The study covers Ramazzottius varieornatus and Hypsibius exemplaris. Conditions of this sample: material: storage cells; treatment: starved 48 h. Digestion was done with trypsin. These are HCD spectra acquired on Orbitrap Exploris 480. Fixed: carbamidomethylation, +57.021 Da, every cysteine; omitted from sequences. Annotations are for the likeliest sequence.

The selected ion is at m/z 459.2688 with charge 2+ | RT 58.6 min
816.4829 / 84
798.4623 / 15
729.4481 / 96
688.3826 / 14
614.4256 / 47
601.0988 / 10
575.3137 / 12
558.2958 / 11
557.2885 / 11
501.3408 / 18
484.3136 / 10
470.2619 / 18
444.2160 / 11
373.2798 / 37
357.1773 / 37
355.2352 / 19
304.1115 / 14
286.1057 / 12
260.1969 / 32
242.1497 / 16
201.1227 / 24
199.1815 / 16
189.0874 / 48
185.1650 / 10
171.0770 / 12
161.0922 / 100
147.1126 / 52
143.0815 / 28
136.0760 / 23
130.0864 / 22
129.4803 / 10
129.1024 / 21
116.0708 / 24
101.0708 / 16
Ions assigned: [(147.1126, "y1 +K"), (260.1969, "y2 +L"), (373.2798, "y3 +L"), (501.3408, "y4 +Q"), (614.4256, "y5 +L"), (729.4481, "y6 +D"), (816.4829, "y7 +S"), (189.0874, "b2 +TS"), (304.1115, "b3 +D"), (129.1024, "y1-H2O"), (130.0864, "y1-NH3"), (484.3136, "y4-NH3"), (798.4623, "y7-H2O"), (171.0770, "b2-H2O"), (286.1057, "b3-H2O"), (161.0922, "a2"), (242.1497, "LQ internal"), (355.2352, "LQL internal"), (357.1773, "DLQ internal"), (470.2619, "DLQL internal"), (101.0708, "Q immonium")]
Proposed peptide: TSDLQLLK
Chance of being right: 0.99
Could also be: none
Mods: none
Molecular formula: C40H72N10O14
Calculated monoisotopic mass: 916.5229 Da
Mass error: +0.1 ppm
Matched intensity: 78%
Cleavages seen: 7 of 7
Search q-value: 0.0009
Source protein: UBX domain-containing protein (RvY_07960-1, A0A1D1V455)
Protein positions: 424-431
Measured neutral mass: 916.523 Da